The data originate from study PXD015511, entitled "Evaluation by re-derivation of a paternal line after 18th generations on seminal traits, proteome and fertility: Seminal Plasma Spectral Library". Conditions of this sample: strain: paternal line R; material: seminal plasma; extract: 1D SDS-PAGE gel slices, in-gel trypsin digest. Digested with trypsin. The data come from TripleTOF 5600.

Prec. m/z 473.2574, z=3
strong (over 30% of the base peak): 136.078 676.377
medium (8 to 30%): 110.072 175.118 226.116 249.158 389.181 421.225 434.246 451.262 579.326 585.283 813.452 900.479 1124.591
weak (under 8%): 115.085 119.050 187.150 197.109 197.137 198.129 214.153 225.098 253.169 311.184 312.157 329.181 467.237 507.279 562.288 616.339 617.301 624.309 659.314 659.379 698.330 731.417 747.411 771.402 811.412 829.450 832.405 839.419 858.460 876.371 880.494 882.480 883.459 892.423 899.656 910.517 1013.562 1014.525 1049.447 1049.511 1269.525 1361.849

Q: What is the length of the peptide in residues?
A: Its length is 11 residues.

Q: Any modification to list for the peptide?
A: The answer is no.

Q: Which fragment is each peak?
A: 175.118 [y1 +R] | 451.262 [y3 +YL] | 579.326 [y4 +Q] | 676.377 [y5 +P] | 813.452 [y6 +H] | 900.479 [y7 +S] | 1013.562 [y8 +L] | 507.279 [y8²⁺] | 434.246 [y3-NH3] | 562.288 [y4-NH3] | 883.459 [y7-NH3] | 1124.591 [y9-NH3] | 249.158 [a2] | 225.098 [internal SH] | 329.181 [internal QLS] | 389.181 [internal PQY] | 110.072 [immonium H] | 136.078 [immonium Y]

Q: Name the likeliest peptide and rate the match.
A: {"YLQLSHPQYLR": 0.99}

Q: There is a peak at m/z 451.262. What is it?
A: The peak at m/z 451.262 is y3: the last 3 residues (YLR), charge 1+.

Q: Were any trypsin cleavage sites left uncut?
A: No, none.

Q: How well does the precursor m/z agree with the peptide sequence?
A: Compared with the calculated m/z (473.2577), the error amounts to -0.7 ppm.

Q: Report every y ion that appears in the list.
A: y1, y3, y4, y5, y6, y7 and y8.